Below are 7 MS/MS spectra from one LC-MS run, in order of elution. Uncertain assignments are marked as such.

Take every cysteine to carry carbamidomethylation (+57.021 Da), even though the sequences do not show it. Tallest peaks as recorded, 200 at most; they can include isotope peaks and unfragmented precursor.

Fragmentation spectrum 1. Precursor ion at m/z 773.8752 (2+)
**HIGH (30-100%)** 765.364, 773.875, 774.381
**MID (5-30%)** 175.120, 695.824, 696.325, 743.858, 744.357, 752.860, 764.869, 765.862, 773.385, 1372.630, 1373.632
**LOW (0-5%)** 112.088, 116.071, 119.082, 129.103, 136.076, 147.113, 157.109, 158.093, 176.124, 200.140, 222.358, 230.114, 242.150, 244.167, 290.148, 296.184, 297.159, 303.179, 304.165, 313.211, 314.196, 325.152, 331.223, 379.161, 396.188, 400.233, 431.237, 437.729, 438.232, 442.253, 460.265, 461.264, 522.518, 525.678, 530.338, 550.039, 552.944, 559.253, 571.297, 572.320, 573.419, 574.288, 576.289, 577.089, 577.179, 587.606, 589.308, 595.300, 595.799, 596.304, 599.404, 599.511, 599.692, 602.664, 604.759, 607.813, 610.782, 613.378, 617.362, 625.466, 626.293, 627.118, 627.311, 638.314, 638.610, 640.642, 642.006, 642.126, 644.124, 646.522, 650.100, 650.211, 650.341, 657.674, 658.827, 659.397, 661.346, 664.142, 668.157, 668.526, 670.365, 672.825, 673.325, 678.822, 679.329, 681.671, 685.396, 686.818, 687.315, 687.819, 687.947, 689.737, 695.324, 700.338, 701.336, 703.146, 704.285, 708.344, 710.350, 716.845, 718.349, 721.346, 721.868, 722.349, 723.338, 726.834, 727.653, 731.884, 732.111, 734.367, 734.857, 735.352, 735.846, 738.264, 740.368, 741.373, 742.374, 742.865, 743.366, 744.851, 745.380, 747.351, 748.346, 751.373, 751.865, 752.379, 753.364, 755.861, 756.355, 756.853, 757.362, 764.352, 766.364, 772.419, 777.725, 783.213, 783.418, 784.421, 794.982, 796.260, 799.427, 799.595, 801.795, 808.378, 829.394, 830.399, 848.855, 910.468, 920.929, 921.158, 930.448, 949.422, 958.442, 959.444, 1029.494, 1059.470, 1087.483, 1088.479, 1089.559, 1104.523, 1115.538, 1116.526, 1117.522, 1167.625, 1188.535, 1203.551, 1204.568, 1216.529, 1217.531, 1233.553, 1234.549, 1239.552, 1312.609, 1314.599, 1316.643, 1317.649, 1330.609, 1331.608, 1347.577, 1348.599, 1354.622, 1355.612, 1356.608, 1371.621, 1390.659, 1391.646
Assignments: y1 (175.12); y2 (331.22); y3 (460.27); y4 (589.31); y5 (718.35); y6 2+ (437.73); y8 2+ (576.29); b3 (325.15); b4 (396.19); b5 (559.25); b7 (829.39); b8 (958.44); b9 (1087.48); b10 (1216.53); b11 (1372.63); b11 2+ (686.82); y1-H2O (157.11); y1-NH3 (158.09); y2-H2O (313.21); y2-NH3 (314.20); y3-H2O (442.25); y4-H2O (571.30); y5-H2O (700.34); b4-NH3 (379.16); b11-H2O (1354.62); b11-NH3 (1355.61); a3 (297.16); a8 (930.45); a10 (1188.54); precursor-H2O 2+ (764.87); precursor-NH3 2+ (765.36); precursor 2+ (773.88); imm. R-NH3 (112.09); imm. Y (136.08); y1 isotope (176.12); y6 2+ isotope (438.23); y3 isotope (461.26); b11 2+ isotope (687.32); b11 2+ 2nd isotope (687.82); precursor-NH3 2+ isotope (765.86); precursor-NH3 2+ 2nd isotope (766.36); precursor 2+ isotope (774.38); b7 isotope (830.40); b8 isotope (959.44); b9 isotope (1088.48); b10 isotope (1217.53); b11-NH3 isotope (1356.61); b11 isotope (1373.63)
Peptide call: [-17.0265]-QNVAYNREEERR
Confidence: 0.99
Next best: none found
Protein: Receptor-interacting serine/threonine-protein kinase 1 (RIPK1, Q13546) | Order not shown by the fragments: Q1-V3

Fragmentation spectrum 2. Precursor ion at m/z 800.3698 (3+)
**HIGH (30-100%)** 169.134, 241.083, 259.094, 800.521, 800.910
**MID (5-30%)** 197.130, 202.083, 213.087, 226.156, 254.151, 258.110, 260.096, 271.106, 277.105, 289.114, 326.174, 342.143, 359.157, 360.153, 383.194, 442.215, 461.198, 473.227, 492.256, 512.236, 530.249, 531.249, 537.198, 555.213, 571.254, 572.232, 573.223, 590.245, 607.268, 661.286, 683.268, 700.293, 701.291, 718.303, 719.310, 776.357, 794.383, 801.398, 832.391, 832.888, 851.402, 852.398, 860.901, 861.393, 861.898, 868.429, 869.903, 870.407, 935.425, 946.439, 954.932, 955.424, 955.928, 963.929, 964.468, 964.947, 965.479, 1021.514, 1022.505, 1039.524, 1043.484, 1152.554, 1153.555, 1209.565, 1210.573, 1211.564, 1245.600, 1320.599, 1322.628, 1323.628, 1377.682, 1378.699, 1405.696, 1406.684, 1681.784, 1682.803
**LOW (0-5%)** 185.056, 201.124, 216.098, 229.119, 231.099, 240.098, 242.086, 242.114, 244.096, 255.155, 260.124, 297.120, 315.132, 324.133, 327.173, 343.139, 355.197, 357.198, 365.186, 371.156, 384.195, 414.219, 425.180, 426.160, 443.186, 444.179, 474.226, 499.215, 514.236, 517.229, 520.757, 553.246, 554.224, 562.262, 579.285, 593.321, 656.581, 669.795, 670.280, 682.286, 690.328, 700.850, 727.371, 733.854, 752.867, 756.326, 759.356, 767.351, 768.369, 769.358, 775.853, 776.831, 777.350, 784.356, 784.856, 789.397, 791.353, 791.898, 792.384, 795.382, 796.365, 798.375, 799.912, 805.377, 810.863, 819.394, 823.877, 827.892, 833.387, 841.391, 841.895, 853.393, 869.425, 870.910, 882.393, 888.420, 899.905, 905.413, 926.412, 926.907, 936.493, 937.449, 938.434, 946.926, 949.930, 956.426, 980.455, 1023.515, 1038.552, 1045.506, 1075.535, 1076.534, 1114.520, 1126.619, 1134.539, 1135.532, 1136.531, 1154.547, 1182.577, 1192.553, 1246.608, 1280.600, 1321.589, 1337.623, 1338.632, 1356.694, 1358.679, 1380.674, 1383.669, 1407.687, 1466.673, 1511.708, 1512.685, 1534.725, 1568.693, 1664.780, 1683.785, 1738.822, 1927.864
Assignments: nothing assigned
Peptide call: no reliable match

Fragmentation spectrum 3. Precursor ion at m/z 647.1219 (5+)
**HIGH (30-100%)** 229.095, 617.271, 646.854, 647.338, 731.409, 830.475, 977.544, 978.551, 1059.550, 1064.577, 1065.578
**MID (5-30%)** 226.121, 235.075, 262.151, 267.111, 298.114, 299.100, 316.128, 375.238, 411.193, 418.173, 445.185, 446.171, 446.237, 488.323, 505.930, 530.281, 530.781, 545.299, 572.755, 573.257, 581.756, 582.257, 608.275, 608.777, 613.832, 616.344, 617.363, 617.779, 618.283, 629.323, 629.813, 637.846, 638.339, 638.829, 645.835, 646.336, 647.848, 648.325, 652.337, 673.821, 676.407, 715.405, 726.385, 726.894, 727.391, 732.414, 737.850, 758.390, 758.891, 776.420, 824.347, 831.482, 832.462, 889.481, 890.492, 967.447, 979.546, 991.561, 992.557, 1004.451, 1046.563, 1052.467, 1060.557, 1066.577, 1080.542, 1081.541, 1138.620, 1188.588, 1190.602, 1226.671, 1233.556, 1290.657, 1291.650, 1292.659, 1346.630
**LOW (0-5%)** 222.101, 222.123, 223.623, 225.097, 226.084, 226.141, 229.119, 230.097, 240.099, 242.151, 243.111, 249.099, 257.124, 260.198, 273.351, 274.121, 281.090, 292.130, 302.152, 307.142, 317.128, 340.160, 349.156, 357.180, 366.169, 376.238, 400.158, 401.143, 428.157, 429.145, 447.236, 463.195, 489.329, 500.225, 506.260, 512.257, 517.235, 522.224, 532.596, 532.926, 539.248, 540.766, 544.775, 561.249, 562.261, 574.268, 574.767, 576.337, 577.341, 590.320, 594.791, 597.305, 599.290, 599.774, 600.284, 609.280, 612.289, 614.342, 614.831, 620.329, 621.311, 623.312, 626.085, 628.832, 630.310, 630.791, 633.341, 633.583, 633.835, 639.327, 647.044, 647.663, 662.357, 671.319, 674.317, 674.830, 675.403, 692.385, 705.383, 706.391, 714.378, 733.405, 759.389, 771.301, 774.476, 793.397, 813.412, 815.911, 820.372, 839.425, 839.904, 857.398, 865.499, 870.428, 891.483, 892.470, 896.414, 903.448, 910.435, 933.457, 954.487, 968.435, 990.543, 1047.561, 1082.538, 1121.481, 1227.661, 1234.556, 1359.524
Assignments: y2 (260.20); y6 (820.37); y7 (967.45); y8 (1080.54); y8 2+ (540.77); y9 2+ (597.31); y10 (1290.66); y12 2+ (758.39); y12 3+ (505.93); y15 3+ (629.32); y27 5+ (621.31); b2 (267.11); b11 2+ (581.76); b12 (1233.56); b12 2+ (617.27); b13 (1346.63); b13 2+ (673.82); b14 2+ (737.85); y7-CH4SO (903.45); y10-CH4SO (1226.67); y14-H2O 2+ (870.43); b2-H2O (249.10); b11-H2O 2+ (572.76); b12-H2O 2+ (608.28); y12 3+ isotope (506.26); b11-H2O 2+ isotope (573.26); b11 2+ isotope (582.26); b12-H2O 2+ isotope (608.78); b12-H2O 2+ 2nd isotope (609.28); b13 2+ isotope (674.32); y12 2+ isotope (758.89); y12 2+ 2nd isotope (759.39); y8 isotope (1081.54); y8 2nd isotope (1082.54); b12 isotope (1234.56); y10 isotope (1291.65); y10 2nd isotope (1292.66)
Peptide call: EHSSLGHADLDALQQNPQPLIFHM[+15.9949]EM[+15.9949]LK
Confidence: 0.90
Next best: none found
Protein: AH receptor-interacting protein (AIP, O00170) | Order not shown by the fragments: S3-D11, Q15-N16, P17-Q18, H23-M26, L27-K28

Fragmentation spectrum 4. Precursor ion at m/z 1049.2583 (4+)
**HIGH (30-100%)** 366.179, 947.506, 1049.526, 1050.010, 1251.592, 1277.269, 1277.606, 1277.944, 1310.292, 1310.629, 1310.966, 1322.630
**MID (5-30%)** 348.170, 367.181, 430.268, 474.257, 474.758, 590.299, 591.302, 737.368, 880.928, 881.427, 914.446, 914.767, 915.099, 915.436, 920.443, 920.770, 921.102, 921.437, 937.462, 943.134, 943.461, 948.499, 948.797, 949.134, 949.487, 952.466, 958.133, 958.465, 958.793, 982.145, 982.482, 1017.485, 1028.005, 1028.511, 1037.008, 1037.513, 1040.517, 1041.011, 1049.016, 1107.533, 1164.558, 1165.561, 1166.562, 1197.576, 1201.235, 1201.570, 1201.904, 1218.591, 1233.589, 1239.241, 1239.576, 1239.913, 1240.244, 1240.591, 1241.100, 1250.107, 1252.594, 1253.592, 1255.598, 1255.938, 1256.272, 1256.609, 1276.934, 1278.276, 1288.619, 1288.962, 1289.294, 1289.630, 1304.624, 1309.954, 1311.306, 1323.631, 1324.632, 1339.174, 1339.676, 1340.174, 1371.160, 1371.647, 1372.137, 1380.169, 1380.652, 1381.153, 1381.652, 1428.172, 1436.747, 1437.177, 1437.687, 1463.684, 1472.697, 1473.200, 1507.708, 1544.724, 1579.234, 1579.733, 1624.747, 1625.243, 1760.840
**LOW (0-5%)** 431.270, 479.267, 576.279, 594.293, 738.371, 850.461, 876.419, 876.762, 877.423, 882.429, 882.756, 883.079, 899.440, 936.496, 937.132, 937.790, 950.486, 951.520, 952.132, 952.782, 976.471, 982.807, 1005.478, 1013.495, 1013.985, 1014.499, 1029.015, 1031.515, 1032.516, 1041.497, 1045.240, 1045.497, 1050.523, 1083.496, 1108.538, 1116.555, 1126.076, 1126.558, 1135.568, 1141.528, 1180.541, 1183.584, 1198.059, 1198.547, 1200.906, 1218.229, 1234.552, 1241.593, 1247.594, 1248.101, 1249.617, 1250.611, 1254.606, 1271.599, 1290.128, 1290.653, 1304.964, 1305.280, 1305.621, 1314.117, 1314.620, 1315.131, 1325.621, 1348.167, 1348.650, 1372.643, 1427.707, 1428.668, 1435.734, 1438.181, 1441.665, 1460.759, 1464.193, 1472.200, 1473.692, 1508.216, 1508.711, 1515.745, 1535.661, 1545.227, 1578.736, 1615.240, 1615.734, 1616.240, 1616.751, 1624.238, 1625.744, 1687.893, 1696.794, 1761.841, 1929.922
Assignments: y4 (430.27); y5 (590.30); y6 (737.37); y7 (850.46); y8 (947.51); y8 2+ (474.26); y9 (1107.53); y10 (1164.56); y11 (1251.59); y12 (1322.63); y13 (1435.73); y15 (1696.79); y27 2+ (1507.71); y27 3+ (1005.48); y32 3+ (1200.91); y33 3+ (1239.24); y34 3+ (1276.93); y35 3+ (1309.95); b3 (366.18); b4 (479.27); b5 (594.29); b18 2+ (1037.01); b22 2+ (1249.62); b24 2+ (1380.17); b24 3+ (920.44); b25 3+ (958.13); b26 2+ (1472.20); b27 2+ (1515.75); b29 2+ (1624.24); b33 3+ (1255.60); y11-H2O (1233.59); y11-NH3 (1234.55); y12-H2O (1304.62); b3-H2O (348.17); b5-H2O (576.28); b18-H2O 2+ (1028.01); b20-H2O 2+ (1126.08); b20-NH3 2+ (1126.56); b21-NH3 2+ (1183.58); b23-H2O 2+ (1314.12); b24-H2O 2+ (1371.16); b24-NH3 2+ (1371.65); b25-H2O 2+ (1427.71); b25-NH3 2+ (1428.17); b26-NH3 2+ (1463.68); b29-H2O 2+ (1615.24); b3 isotope (367.18); y4 isotope (431.27); y8 2+ isotope (474.76); y5 isotope (591.30); y6 isotope (738.37); b24 3+ isotope (920.77); b24 3+ 2nd isotope (921.10); b24 3+ 3rd isotope (921.44); b25 3+ isotope (958.47); b25 3+ 2nd isotope (958.79); b18-H2O 2+ isotope (1028.51); b18-H2O 2+ 2nd isotope (1029.02); b18 2+ isotope (1037.51); y9 isotope (1108.54); y10 isotope (1165.56); y10 2nd isotope (1166.56); y32 3+ isotope (1201.24); y32 3+ 2nd isotope (1201.57); y32 3+ 3rd isotope (1201.90); y33 3+ isotope (1239.58); y33 3+ 2nd isotope (1239.91); y33 3+ 3rd isotope (1240.24); y11 isotope (1252.59); y11 2nd isotope (1253.59); y11 3rd isotope (1254.61); b33 3+ isotope (1255.94); b33 3+ 2nd isotope (1256.27); b33 3+ 3rd isotope (1256.61); y34 3+ isotope (1277.27); y34 3+ 2nd isotope (1277.61); y34 3+ 3rd isotope (1277.94); y12-H2O isotope (1305.62); y35 3+ isotope (1310.29); y35 3+ 2nd isotope (1310.63); y35 3+ 3rd isotope (1310.97); b23-H2O 2+ isotope (1314.62); b23-H2O 2+ 2nd isotope (1315.13); y12 isotope (1323.63); y12 2nd isotope (1324.63); b24-NH3 2+ isotope (1372.14); b24-NH3 2+ 2nd isotope (1372.64); b25-NH3 2+ isotope (1428.67); b26-NH3 2+ isotope (1464.19); b26 2+ isotope (1472.70); b26 2+ 2nd isotope (1473.20); b26 2+ 3rd isotope (1473.69); y27 2+ isotope (1508.22); y27 2+ 2nd isotope (1508.71); b29-H2O 2+ isotope (1615.73); b29-H2O 2+ 2nd isotope (1616.24); b29-H2O 2+ 3rd isotope (1616.75); b29 2+ isotope (1624.75); b29 2+ 2nd isotope (1625.24); b29 2+ 3rd isotope (1625.74)
Peptide call: EHVIDAFRPDVTSSSFQRPVNDM[+15.9949]NIASGCPLFCPVSK
Confidence: 0.90
Next best: none found
Protein: TNF receptor-associated factor 2 (TRAF2, Q12933) | Order not shown by the fragments: E1-H2, A6-D10, V11-R18, P19-D22, M23-N24, P34-K37

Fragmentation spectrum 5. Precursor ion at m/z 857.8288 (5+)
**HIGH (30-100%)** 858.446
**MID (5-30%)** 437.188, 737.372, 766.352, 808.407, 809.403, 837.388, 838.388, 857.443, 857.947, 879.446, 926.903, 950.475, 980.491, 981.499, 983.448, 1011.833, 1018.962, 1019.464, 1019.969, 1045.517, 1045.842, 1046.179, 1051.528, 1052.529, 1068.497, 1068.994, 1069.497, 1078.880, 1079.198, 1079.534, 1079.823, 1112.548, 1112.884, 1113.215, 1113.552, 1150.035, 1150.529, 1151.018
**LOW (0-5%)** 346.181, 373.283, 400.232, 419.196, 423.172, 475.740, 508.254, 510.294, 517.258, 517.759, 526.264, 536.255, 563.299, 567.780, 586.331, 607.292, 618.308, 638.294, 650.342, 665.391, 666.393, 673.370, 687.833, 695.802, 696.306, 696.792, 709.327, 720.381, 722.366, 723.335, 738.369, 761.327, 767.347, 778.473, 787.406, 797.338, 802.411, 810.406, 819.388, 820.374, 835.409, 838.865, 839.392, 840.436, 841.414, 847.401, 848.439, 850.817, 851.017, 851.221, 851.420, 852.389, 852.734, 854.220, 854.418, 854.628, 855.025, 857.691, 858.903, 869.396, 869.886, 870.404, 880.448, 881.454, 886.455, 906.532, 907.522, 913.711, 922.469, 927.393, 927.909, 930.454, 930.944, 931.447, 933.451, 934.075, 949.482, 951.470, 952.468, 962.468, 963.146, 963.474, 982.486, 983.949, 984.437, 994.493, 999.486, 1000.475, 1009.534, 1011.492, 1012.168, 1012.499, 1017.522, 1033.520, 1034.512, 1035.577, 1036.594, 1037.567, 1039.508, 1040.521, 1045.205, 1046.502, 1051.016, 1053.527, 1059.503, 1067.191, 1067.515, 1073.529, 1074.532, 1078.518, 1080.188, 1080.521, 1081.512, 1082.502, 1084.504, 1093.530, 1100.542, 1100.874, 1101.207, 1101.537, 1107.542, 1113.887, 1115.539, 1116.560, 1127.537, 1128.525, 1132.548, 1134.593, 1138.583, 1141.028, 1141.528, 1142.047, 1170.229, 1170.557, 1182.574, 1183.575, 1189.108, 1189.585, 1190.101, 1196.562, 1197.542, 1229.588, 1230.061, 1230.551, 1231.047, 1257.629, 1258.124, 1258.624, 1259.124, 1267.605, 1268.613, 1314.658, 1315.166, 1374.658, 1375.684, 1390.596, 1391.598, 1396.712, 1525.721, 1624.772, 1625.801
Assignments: y3 (373.28); y5 (665.39); y6 (778.47); y7 (906.53); y8 (1035.58); y13 (1625.80); y15 2+ (930.45); y16 2+ (994.49); y17 2+ (1051.02); y18 2+ (1115.54); y19 2+ (1189.11); y20 2+ (1257.63); y23 3+ (962.47); y24 3+ (1011.49); y26 3+ (1078.88); y27 3+ (1112.55); b6 (638.29); b7 (709.33); b8 (766.35); b9 (837.39); b9 2+ (419.20); b10 (950.48); b10 2+ (475.74); b11 (1051.53); b11 2+ (526.26); b27 2+ (1525.72); b9-H2O (819.39); b9-NH3 (820.37); b10-NH3 (933.45); b11-H2O (1033.52); b11-H2O 2+ (517.26); b12-H2O 2+ (567.78); b13-H2O 2+ (618.31); b20-NH3 2+ (1084.50); b21-NH3 2+ (1141.03); precursor-H2O 5+ (854.22); precursor-NH3 5+ (854.42); b11-H2O 2+ isotope (517.76); y5 isotope (666.39); b9 isotope (838.39); b9 2nd isotope (839.39); b10 isotope (951.47); b10 2nd isotope (952.47); y24 3+ isotope (1011.83); y24 3+ 2nd isotope (1012.17); y24 3+ 3rd isotope (1012.50); b11 isotope (1052.53); b11 2nd isotope (1053.53); y27 3+ isotope (1112.88); y27 3+ 2nd isotope (1113.22); y27 3+ 3rd isotope (1113.55); b21-NH3 2+ isotope (1141.53); y20 2+ isotope (1258.12); y20 2+ 2nd isotope (1258.62); y20 2+ 3rd isotope (1259.12)
Peptide call: NGTHLDAGALTTTFEELHFEIKPHDDCTVEQIYEILK
Confidence: 0.99
Next best: none found
Protein: Caspase-8 (CASP8, Q14790) | Order not shown by the fragments: N1-D6, E15-L17, P23-H24, D25-C27, T28-V29, Y33-E34, I35-K37

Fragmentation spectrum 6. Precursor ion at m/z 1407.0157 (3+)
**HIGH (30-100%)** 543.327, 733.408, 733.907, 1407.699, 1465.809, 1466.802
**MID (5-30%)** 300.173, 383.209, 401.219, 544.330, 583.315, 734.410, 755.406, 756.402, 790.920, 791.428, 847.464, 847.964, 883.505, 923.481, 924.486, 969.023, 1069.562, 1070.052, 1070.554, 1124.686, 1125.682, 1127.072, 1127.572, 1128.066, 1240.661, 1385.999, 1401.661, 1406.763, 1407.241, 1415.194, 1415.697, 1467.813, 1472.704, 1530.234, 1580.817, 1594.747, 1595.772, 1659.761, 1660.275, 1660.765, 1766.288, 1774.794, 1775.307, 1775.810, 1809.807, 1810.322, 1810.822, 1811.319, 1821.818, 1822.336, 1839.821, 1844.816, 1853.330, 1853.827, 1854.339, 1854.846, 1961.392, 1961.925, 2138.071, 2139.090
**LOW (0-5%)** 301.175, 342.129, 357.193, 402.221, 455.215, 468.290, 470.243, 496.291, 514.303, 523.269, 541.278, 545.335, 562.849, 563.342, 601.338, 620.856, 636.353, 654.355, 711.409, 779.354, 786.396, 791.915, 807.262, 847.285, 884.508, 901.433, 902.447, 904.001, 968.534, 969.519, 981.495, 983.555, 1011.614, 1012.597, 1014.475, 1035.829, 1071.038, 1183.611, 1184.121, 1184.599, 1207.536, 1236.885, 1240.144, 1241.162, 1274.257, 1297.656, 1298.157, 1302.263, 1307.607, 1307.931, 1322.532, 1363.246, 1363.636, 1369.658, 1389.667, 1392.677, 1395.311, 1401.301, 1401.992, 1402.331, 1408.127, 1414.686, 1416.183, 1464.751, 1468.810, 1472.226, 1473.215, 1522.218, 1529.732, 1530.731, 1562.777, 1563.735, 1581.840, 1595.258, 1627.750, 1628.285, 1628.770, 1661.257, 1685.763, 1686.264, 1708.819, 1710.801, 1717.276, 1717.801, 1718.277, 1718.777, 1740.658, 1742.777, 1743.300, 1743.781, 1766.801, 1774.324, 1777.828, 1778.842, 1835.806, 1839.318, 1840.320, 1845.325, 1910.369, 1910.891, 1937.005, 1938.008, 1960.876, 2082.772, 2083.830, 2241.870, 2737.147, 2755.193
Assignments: y5 (543.33); y7 (755.41); y8 (883.51); y9 (1011.61); y10 (1124.69); y10 2+ (562.85); y13 (1465.81); y13 2+ (733.41); y14 (1580.82); y14 2+ (790.92); y15 2+ (847.46); y16 2+ (904.00); y17 2+ (968.53); y19 (2138.07); y19 2+ (1069.56); y20 2+ (1127.07); y21 2+ (1183.61); y22 2+ (1240.14); y23 2+ (1297.66); y25 2+ (1414.69); y26 2+ (1472.23); y27 2+ (1529.73); y29 2+ (1659.76); y30 2+ (1717.28); y31 2+ (1774.32); y32 2+ (1809.81); y33 2+ (1853.33); b2 (300.17); b3 (401.22); b4 (514.30); b5 (601.34); b8 (901.43); b15 (1740.66); y32-CH4SO 2+ (1777.83); y33-NH3 2+ (1844.82); b3-H2O (383.21); b4-H2O (496.29); b5-H2O (583.32); b6-H2O (654.36); b9-H2O (1014.48); b24-NH3 (2737.15); precursor-NH3 3+ (1401.30); int DPE (342.13); int LDPE (455.22); int PEDLKK (711.41); b2 isotope (301.18); b3 isotope (402.22); y5 isotope (544.33); y5 2nd isotope (545.34); y13 2+ isotope (733.91); y13 2+ 2nd isotope (734.41); y14 2+ isotope (791.43); y15 2+ isotope (847.96); y8 isotope (884.51); y10 isotope (1125.68); y20 2+ isotope (1127.57); y20 2+ 2nd isotope (1128.07); y21 2+ isotope (1184.12); y23 2+ isotope (1298.16); y25 2+ isotope (1415.19); y25 2+ 2nd isotope (1415.70); y13 isotope (1466.80); y13 2nd isotope (1467.81); y13 3rd isotope (1468.81); y27 2+ isotope (1530.23); y27 2+ 2nd isotope (1530.73); y29 2+ isotope (1660.28); y29 2+ 2nd isotope (1660.77); y29 2+ 3rd isotope (1661.26); y32 2+ isotope (1810.32); y32 2+ 2nd isotope (1810.82); y32 2+ 3rd isotope (1811.32); y33-NH3 2+ isotope (1845.33); y33 2+ isotope (1853.83); y33 2+ 2nd isotope (1854.34); y33 2+ 3rd isotope (1854.85); y19 isotope (2139.09)
Peptide call: LWTLSANDMEDDSM[+15.9949]DLIDSDELLDPEDLKKPDPASLR
Confidence: 0.90
Next best: none found
Protein: Anamorsin (CIAPIN1, Q6FI81) | Order not shown by the fragments: L1-W2, M9-E10, S13-M14, S19-D20, P25-D27, P31-D32, P33-R37

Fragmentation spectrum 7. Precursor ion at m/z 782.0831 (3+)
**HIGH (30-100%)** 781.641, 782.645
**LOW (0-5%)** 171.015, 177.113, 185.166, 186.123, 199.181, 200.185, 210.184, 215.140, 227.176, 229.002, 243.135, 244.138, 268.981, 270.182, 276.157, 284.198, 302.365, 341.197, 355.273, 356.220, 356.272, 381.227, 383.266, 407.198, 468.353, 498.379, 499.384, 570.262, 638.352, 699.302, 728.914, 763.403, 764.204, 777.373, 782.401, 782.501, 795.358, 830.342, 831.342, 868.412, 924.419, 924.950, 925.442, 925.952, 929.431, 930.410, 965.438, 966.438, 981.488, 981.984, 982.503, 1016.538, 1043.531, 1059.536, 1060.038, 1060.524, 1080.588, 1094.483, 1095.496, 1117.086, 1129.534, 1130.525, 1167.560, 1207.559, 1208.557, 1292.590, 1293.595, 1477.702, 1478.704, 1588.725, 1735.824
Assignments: y2 (276.16); y3 (407.20); y4 (570.26); y5 (699.30); y6 (830.34); y7 (929.43); y9 (1129.53); y10 (1292.59); y12 (1477.70); y14 (1735.82); y14 2+ (868.41); y15 2+ (924.95); y16 2+ (981.49); y18 2+ (1059.54); b2 (227.18); b3 (284.20); b4 (383.27); y13-H2O (1588.73); y13-NH3 2+ (795.36); a2 (199.18); a4 (355.27); int GK (186.12); int IE-CO (215.14); int IE (243.14); int LGV (270.18); int IIE (356.22); a2 isotope (200.19); int IE isotope (244.14); y6 isotope (831.34); y16 2+ isotope (981.98); y18 2+ isotope (1060.04); y10 isotope (1293.60); y12 isotope (1478.70)
Peptide call: LLGVIIEEGKYSLVMEYMEK
Confidence: 0.99
Next best: none found
Protein: Receptor-interacting serine/threonine-protein kinase 1 (RIPK1, Q13546) | Order not shown by the fragments: G9-K10, S12-L13, E19-K20

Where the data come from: Origin (species): Homo sapiens. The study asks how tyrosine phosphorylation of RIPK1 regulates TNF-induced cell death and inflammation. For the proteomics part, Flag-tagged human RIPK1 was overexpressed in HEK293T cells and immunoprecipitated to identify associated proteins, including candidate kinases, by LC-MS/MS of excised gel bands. Anti-Flag immunoprecipitation of overexpressed Flag-RIPK1 from HEK293T cells, SDS-PAGE, gel band excision, reduction/alkylation, in-gel trypsin digestion; nanoLC (EASY-nLC 1000, C18, 60 min) on Orbitrap Fusion, data-dependent acquisition. Sample conditions: strain: HEK293T; material: cells; genotype: overexpression of Flag-tagged human RIPK1; treatment: anti-Flag pull-down of Flag-RIPK1; extract: anti-Flag immunoprecipitate, in-gel tryptic digest. Cleaved with trypsin. Note that the data were acquired on Orbitrap Fusion with HCD fragmentation.